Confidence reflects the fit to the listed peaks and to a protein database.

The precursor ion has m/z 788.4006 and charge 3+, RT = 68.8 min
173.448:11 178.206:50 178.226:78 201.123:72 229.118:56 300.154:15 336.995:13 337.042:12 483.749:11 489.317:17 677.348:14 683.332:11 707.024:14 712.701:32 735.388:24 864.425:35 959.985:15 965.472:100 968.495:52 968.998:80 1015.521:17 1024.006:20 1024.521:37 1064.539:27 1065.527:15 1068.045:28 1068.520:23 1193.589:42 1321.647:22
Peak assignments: 489.317 [y(4)], 735.388 [y(6) +MD], 864.425 [y(7) +E], 965.472 [y(8) +T], 1064.539 [y(9) +V], 1193.589 [y(10) +E], 1321.647 [y(11) +Q], 968.495 [y(16) 2+], 1068.045 [y(18) 2+ +AQ], 229.118 [b(2) +DL], 300.154 [b(3) +A], 959.985 [y(16)-NH3 2+], 1024.006 [y(17)-NH3 2+], 201.123 [a(2)], 968.998 [y(16) 2+ 13C]
Sequences that fit:
* DLAQGTK[+114.0429]TLQEVTEMDSVKR: 99%
Modifications: a diglycine remnant of ubiquitin on K7 | Monoisotopic mass: 2362.1798 Da | Error: +0.1 ppm | Matched intensity: 64% | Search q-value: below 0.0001 | Protein match: Epiplakin (EPPK1, P58107) | Taxon: Homo sapiens | Neutral mass: 2362.180 Da

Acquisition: Sample source (organism): Homo sapiens. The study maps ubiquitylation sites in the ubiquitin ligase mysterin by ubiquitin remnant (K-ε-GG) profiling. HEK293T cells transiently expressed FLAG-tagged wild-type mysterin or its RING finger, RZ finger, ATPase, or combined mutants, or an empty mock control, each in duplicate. Conditions of this sample: strain: HEK293T; material: cells; genotype: mysterin wild type overexpression; extract: K-ε-GG ubiquitin remnant peptide enrichment. Proteolysis was carried out with trypsin. Setup: Orbitrap Fusion Lumos, HCD.